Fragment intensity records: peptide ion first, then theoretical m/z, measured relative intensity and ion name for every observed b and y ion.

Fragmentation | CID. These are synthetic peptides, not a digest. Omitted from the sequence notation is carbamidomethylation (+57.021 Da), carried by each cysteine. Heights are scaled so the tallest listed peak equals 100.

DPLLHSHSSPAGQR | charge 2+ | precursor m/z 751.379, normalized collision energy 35
Peak: 213.087 / 1 [b2],
Peak: 303.178 / 1 [y2],
Peak: 326.171 / 3 [b3],
Peak: 351.680 / 1 [y7++],
Peak: 360.199 / 1 [y3],
Peak: 400.706 / 1 [b7++],
Peak: 420.210 / 1 [y8++],
Peak: 431.236 / 1 [y4],
Peak: 439.255 / 2 [b4],
Peak: 444.222 / 1 [b8++],
Peak: 463.726 / 1 [y9++],
Peak: 528.289 / 3 [y5],
Peak: 532.255 / 4 [y10++],
Peak: 536.265 / 1 [b10++],
Peak: 571.783 / 1 [b11++],
Peak: 576.314 / 3 [b5],
Peak: 588.797 / 7 [y11++],
Peak: 600.294 / 1 [b12++],
Peak: 615.321 / 3 [y6],
Peak: 645.339 / 6 [y12++],
Peak: 663.346 / 2 [b6],
Peak: 664.323 / 2 [b13++],
Peak: 693.865 / 100 [y13++],
Peak: 702.353 / 6 [y7],
Peak: 800.405 / 1 [b7],
Peak: 839.412 / 5 [y8],
Peak: 887.437 / 1 [b8],
Peak: 926.444 / 10 [y9],
Peak: 974.469 / 1 [b9],
Peak: 1063.503 / 9 [y10],
Peak: 1071.522 / 1 [b10],
Peak: 1142.559 / 1 [b11],
Peak: 1176.587 / 1 [y11],
Peak: 1199.580 / 1 [b12],
Peak: 1289.671 / 1 [y12],
Peak: 1327.639 / 1 [b13],
Peak: 1386.724 / 1 [y13]

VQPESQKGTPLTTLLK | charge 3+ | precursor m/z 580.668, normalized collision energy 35
Peak: 187.144 / 1 [y3++],
Peak: 228.134 / 6 [b2],
Peak: 260.197 / 1 [y2],
Peak: 325.187 / 1 [b3],
Peak: 344.734 / 1 [y6++],
Peak: 373.281 / 1 [y3],
Peak: 393.260 / 1 [y7++],
Peak: 399.211 / 1 [b7++],
Peak: 427.722 / 1 [b8++],
Peak: 443.784 / 1 [y8++],
Peak: 454.230 / 1 [b4],
Peak: 472.295 / 1 [y9++],
Peak: 474.329 / 1 [y4],
Peak: 478.246 / 1 [b9++],
Peak: 536.342 / 1 [y10++],
Peak: 541.262 / 1 [b5],
Peak: 575.376 / 1 [y5],
Peak: 600.372 / 1 [y11++],
Peak: 643.888 / 1 [y12++],
Peak: 669.320 / 1 [b6],
Peak: 684.362 / 1 [b13++],
Peak: 688.460 / 1 [y6],
Peak: 708.409 / 1 [y13++],
Peak: 740.904 / 1 [b14++],
Peak: 756.935 / 100 [y14++],
Peak: 785.513 / 1 [y7],
Peak: 797.415 / 1 [b7],
Peak: 797.446 / 1 [b15++],
Peak: 820.965 / 1 [y15++],
Peak: 854.437 / 1 [b8],
Peak: 886.561 / 1 [y8],
Peak: 943.582 / 1 [y9],
Peak: 955.484 / 1 [b9],
Peak: 1071.677 / 1 [y10],
Peak: 1286.768 / 1 [y12],
Peak: 1367.717 / 1 [b13]

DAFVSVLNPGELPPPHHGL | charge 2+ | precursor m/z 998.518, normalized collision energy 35
Peak: 326.182 / 1 [y3],
Peak: 334.140 / 3 [b3],
Peak: 433.208 / 3 [b4],
Peak: 463.241 / 1 [y4],
Peak: 498.767 / 1 [y9++],
Peak: 520.240 / 2 [b5],
Peak: 527.277 / 1 [y10++],
Peak: 560.294 / 5 [y5],
Peak: 619.309 / 4 [b6],
Peak: 632.825 / 2 [y12++],
Peak: 657.347 / 12 [y6],
Peak: 689.367 / 1 [y13++],
Peak: 732.393 / 8 [b7],
Peak: 738.902 / 1 [y14++],
Peak: 754.399 / 100 [y7],
Peak: 782.418 / 5 [y15++],
Peak: 831.952 / 3 [y16++],
Peak: 846.436 / 9 [b8],
Peak: 867.484 / 17 [y8],
Peak: 904.460 / 3 [b17++],
Peak: 905.486 / 2 [y17++],
Peak: 932.971 / 6 [b18++],
Peak: 941.005 / 8 [y18++],
Peak: 943.488 / 3 [b9],
Peak: 996.526 / 1 [y9],
Peak: 1000.510 / 1 [b10],
Peak: 1053.548 / 6 [y10],
Peak: 1129.552 / 6 [b11],
Peak: 1150.600 / 81 [y11],
Peak: 1242.636 / 18 [b12],
Peak: 1264.643 / 32 [y12],
Peak: 1339.689 / 3 [b13],
Peak: 1377.727 / 19 [y13],
Peak: 1436.742 / 1 [b14],
Peak: 1476.796 / 3 [y14],
Peak: 1533.795 / 1 [b15],
Peak: 1563.828 / 6 [y15],
Peak: 1662.896 / 1 [y16],
Peak: 1670.854 / 1 [b16]

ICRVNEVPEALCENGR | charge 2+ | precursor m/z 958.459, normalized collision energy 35
Peak: 274.122 / 1 [b2],
Peak: 346.183 / 13 [y3],
Peak: 430.223 / 8 [b3],
Peak: 475.226 / 5 [y4],
Peak: 523.240 / 1 [y9++],
Peak: 529.292 / 4 [b4],
Peak: 549.274 / 1 [b9++],
Peak: 584.793 / 2 [b10++],
Peak: 635.257 / 9 [y5],
Peak: 637.296 / 1 [y11++],
Peak: 641.335 / 1 [b11++],
Peak: 643.334 / 11 [b5],
Peak: 694.317 / 1 [y12++],
Peak: 721.350 / 12 [b12++],
Peak: 748.341 / 7 [y6],
Peak: 772.377 / 68 [b6],
Peak: 819.378 / 54 [y7],
Peak: 821.902 / 15 [y14++],
Peak: 871.403 / 55 [b15++],
Peak: 871.445 / 55 [b7],
Peak: 901.917 / 3 [y15++],
Peak: 948.420 / 3 [y8],
Peak: 968.498 / 5 [b8],
Peak: 1045.473 / 100 [y9],
Peak: 1097.541 / 47 [b9],
Peak: 1144.542 / 66 [y10],
Peak: 1168.578 / 9 [b10],
Peak: 1273.584 / 10 [y11],
Peak: 1281.662 / 14 [b11],
Peak: 1387.627 / 17 [y12],
Peak: 1441.693 / 4 [b12],
Peak: 1486.695 / 19 [y13],
Peak: 1570.735 / 20 [b13],
Peak: 1642.797 / 1 [y14],
Peak: 1684.778 / 2 [b14],
Peak: 1741.800 / 10 [b15]

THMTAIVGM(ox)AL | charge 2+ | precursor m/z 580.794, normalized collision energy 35
Peak: 203.139 / 9 [y2],
Peak: 239.114 / 1 [b2],
Peak: 328.165 / 1 [b6++],
Peak: 350.174 / 6 [y3],
Peak: 370.154 / 2 [b3],
Peak: 406.210 / 2 [b8++],
Peak: 407.196 / 48 [y4],
Peak: 471.202 / 7 [b4],
Peak: 479.728 / 35 [b9++],
Peak: 506.264 / 85 [y5],
Peak: 515.246 / 100 [b10++],
Peak: 530.270 / 1 [y10++],
Peak: 542.239 / 11 [b5],
Peak: 619.348 / 10 [y6],
Peak: 655.323 / 75 [b6],
Peak: 690.385 / 3 [y7],
Peak: 754.392 / 84 [b7],
Peak: 791.433 / 2 [y8],
Peak: 811.413 / 7 [b8],
Peak: 922.474 / 1 [y9],
Peak: 958.448 / 28 [b9],
Peak: 1029.486 / 7 [b10]

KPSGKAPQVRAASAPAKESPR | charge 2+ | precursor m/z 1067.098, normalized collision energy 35
Peak: 313.187 / 1 [b3],
Peak: 359.204 / 18 [y3],
Peak: 370.208 / 3 [b4],
Peak: 488.246 / 2 [y4],
Peak: 498.303 / 7 [b5],
Peak: 507.272 / 1 [y10++],
Peak: 525.314 / 1 [b10++],
Peak: 569.341 / 8 [b6],
Peak: 596.352 / 1 [b12++],
Peak: 616.341 / 5 [y5],
Peak: 666.393 / 1 [b7],
Peak: 670.376 / 2 [y13++],
Peak: 675.386 / 3 [b14++],
Peak: 687.378 / 1 [y6],
Peak: 759.431 / 3 [b16++],
Peak: 782.931 / 22 [y15++],
Peak: 784.431 / 25 [y7],
Peak: 794.452 / 2 [b8],
Peak: 818.450 / 12 [y16++],
Peak: 823.478 / 13 [b17++],
Peak: 855.468 / 12 [y8],
Peak: 882.497 / 11 [y17++],
Peak: 888.000 / 8 [b18++],
Peak: 893.520 / 4 [b9],
Peak: 911.008 / 24 [y18++],
Peak: 931.516 / 13 [b19++],
Peak: 942.500 / 11 [y9],
Peak: 954.524 / 41 [y19++],
Peak: 980.042 / 20 [b20++],
Peak: 1003.051 / 21 [y20++],
Peak: 1013.537 / 13 [y10],
Peak: 1049.621 / 100 [b10],
Peak: 1084.575 / 31 [y11],
Peak: 1120.659 / 4 [b11],
Peak: 1191.696 / 6 [b12],
Peak: 1240.676 / 3 [y12],
Peak: 1278.728 / 4 [b13],
Peak: 1339.744 / 5 [y13],
Peak: 1349.765 / 21 [b14],
Peak: 1446.818 / 2 [b15],
Peak: 1517.855 / 6 [b16],
Peak: 1564.855 / 3 [y15],
Peak: 1635.893 / 1 [y16],
Peak: 1645.950 / 12 [b17],
Peak: 1763.988 / 1 [y17],
Peak: 1774.992 / 43 [b18],
Peak: 1862.024 / 1 [b19],
Peak: 1959.077 / 3 [b20]

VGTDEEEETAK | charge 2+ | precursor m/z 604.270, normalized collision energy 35
Peak: 218.150 / 10 [y2],
Peak: 258.145 / 12 [b3],
Peak: 319.198 / 23 [y3],
Peak: 373.172 / 24 [b4],
Peak: 418.188 / 9 [y7++],
Peak: 448.240 / 29 [y4],
Peak: 475.701 / 29 [y8++],
Peak: 502.214 / 13 [b5],
Peak: 526.225 / 100 [y9++],
Peak: 554.736 / 68 [y10++],
Peak: 631.257 / 8 [b6],
Peak: 706.325 / 67 [y6],
Peak: 760.300 / 6 [b7],
Peak: 835.368 / 65 [y7],
Peak: 889.342 / 5 [b8],
Peak: 950.395 / 46 [y8],
Peak: 990.390 / 10 [b9],
Peak: 1051.443 / 31 [y9],
Peak: 1061.427 / 24 [b10],
Peak: 1108.464 / 45 [y10]